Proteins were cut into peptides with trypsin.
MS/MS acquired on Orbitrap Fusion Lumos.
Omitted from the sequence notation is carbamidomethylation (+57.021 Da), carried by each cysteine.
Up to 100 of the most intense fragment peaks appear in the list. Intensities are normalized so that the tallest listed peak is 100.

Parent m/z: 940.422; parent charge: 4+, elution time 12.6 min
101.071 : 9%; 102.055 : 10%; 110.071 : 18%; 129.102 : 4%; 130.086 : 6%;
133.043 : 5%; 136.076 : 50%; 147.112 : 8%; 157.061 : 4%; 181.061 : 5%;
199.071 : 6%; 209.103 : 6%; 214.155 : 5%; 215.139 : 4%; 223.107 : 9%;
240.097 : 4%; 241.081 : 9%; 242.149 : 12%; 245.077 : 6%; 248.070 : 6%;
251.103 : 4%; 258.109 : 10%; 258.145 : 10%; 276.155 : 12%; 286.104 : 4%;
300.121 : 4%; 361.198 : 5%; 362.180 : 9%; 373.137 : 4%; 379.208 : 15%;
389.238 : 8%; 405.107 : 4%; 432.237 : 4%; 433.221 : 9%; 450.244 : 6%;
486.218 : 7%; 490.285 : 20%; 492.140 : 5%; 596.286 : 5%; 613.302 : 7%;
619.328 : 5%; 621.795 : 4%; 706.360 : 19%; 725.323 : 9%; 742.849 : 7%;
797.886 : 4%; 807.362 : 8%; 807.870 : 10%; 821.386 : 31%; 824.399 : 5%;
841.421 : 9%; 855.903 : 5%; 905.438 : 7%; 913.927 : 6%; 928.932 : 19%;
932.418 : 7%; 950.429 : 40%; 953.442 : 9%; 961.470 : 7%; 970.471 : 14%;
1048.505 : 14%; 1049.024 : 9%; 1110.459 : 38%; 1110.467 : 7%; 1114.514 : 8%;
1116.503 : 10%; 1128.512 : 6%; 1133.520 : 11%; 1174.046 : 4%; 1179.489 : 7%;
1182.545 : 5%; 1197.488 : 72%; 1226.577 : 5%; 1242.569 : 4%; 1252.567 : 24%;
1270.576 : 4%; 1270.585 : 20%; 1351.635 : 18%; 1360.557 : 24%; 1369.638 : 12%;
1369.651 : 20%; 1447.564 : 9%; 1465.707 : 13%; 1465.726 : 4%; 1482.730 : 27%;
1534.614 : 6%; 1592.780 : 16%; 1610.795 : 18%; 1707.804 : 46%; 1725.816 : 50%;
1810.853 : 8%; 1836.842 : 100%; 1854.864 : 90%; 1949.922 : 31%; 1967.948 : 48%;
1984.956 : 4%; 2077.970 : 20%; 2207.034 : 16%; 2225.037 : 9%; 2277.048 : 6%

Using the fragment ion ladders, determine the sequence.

The 4+ precursor ion, m/z 940.422, has neutral mass 3757.659 Da.

y ladder (C-terminus first), start = water + proton (19.018):
y1 147.112: +128.094 = K
y2 276.155: +129.043 = E
y3 389.238: +113.083 = L/I
y4 490.285: +101.047 = T
y5 619.328: +129.043 = E
y6 706.360: +87.032 = S
y7 821.386: +115.026 = D
y8 950.429: +129.043 = E
y9 1110.459: +160.030 = C(+57.02)
y10 1197.488: +87.029 = S
y11 1360.557: +163.069 = Y
y13 1534.614: +174.057 = a gap consistent with S + S
Remainder from the last y ion to MH+: 2224.05 = unidentified residues

b series, read from the N-terminus, starting from a proton (1.007):
b2 242.149: +241.142 = a gap that could be L/I + Q
b3 379.208: +137.059 = H
b4 450.244: +71.036 = A
b5 613.302: +163.058 = Y
b7 841.421: +228.119 = a gap that could be D + L/I, or E + V
b8 970.471: +129.050 = E
b9 1133.520: +163.049 = Y
b10 1270.585: +137.065 = H
b11 1369.651: +99.066 = V
b12 1482.730: +113.079 = L/I
b13 1610.795: +128.065 = Q
b14 1725.816: +115.021 = D
b15 1854.864: +129.048 = E
b16 1967.948: +113.084 = L/I
b18 2225.037: +257.089 = a gap that could be C(+57.02) + P, or E + Q

What the steps support is [gap 241.142]HAY[gap 228.119]EYHVLQDEL[gap 257.089][gap 174.057]YSCEDSETLEK; they leave the rest open. Mass does not tell L from I, so L stands for either.

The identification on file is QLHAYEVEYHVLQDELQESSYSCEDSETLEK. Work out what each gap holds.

The gap of 241.142 is QL, calculated 241.143.
The gap of 228.119 is EV, calculated 228.111.
The gap of 257.089 is QE, calculated 257.101.
The gap of 174.057 is SS, calculated 174.064.
Calculated mass 3757.658 Da; observed 3757.659 Da.

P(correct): 99%
Assignments: 101.071 -> a1, 102.055 -> immonium E, 110.071 -> immonium H, 129.102 -> y1-H2O, 130.086 -> y1-NH3, 133.043 -> immonium C(cam), 136.076 -> immonium Y, 147.112 -> y1, 209.103 -> internal HA, 214.155 -> a2, 215.139 -> internal TL, 223.107 -> internal SY-CO, 240.097 -> internal QE-H2O, 242.149 -> b2, 245.077 -> internal DE, 248.070 -> internal SC, 251.103 -> internal SY, 258.109 -> internal QE, 258.145 -> y2-H2O, 276.155 -> y2, 361.198 -> b3-H2O, 362.180 -> b3-NH3, 373.137 -> internal QDE, 379.208 -> b3, 389.238 -> y3, 405.107 -> internal CED, 432.237 -> b4-H2O, 433.221 -> b4-NH3, 450.244 -> b4, 486.218 -> internal LQDE, 490.285 -> y4, 492.140 -> internal SCED, 596.286 -> b5-NH3, 613.302 -> b5, 619.328 -> y5, 706.360 -> y6, 725.323 -> b6-NH3, 821.386 -> y7, 824.399 -> b7-NH3, 841.421 -> b7, 932.418 -> y8-H2O, 950.429 -> y8, 953.442 -> b8-NH3, 970.471 -> b8, 1048.505 -> b17²⁺, 1110.459 -> y9, 1116.503 -> b9-NH3, 1133.520 -> b9, 1179.489 -> y10-H2O, 1197.488 -> y10, 1252.567 -> b10-H2O, 1270.585 -> b10, 1351.635 -> b11-H2O, 1360.557 -> y11, 1369.651 -> b11, 1465.707 -> b12-NH3, 1482.730 -> b12, 1534.614 -> y13, 1592.780 -> b13-H2O, 1610.795 -> b13, 1707.804 -> b14-H2O, 1725.816 -> b14, 1836.842 -> b15-H2O, 1854.864 -> b15, 1949.922 -> b16-H2O, 1967.948 -> b16, 2207.034 -> b18-H2O, 2225.037 -> b18